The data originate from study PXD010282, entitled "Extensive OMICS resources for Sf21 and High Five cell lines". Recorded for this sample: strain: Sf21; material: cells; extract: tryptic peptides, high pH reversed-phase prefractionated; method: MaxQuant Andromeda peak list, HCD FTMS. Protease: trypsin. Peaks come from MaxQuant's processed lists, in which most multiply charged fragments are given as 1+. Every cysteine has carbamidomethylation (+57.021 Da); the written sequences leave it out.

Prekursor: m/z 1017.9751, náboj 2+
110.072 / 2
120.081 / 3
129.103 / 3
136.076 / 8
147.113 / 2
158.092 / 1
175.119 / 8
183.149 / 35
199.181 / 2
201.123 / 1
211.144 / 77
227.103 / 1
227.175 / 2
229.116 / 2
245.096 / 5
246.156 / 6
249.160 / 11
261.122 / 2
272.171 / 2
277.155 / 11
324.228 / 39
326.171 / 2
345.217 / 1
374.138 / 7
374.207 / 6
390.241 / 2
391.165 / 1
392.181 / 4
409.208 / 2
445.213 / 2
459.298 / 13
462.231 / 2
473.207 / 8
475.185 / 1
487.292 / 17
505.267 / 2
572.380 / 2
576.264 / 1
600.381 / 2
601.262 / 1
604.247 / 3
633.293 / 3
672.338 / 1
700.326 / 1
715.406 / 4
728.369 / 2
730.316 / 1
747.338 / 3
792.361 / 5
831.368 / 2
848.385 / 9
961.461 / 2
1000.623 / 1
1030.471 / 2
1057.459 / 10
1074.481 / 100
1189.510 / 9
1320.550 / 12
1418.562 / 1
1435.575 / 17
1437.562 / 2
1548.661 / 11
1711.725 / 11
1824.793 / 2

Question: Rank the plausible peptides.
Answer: PLIYIDMDPETNGNSEAR (99%)

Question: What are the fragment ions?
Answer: y1 175.119, y2 246.156, y4 462.231, y6 633.293, y7 747.338, y8 848.385, y10 1074.481, y11 1189.510, y12 1320.550, y13 1435.575, y14 1548.661, y15 1711.725, y16 1824.793, b2 211.144, b3 324.228, b4 487.292, b5 600.381, b6 715.406, b8 961.461, y1-17 158.092, y7-17 730.316, y10-17 1057.459, y13-17 1418.562, a2 183.149, a4 459.298, a5 572.380, internal LI-28 199.181, internal ID-28 201.123, internal PE 227.103, internal LI 227.175, internal ID 229.116, internal IY-28 249.160, internal IY 277.155, internal LIY 390.241, internal YID 392.181, internal IDMD 475.185, internal IYID 505.267, Y immonium 136.076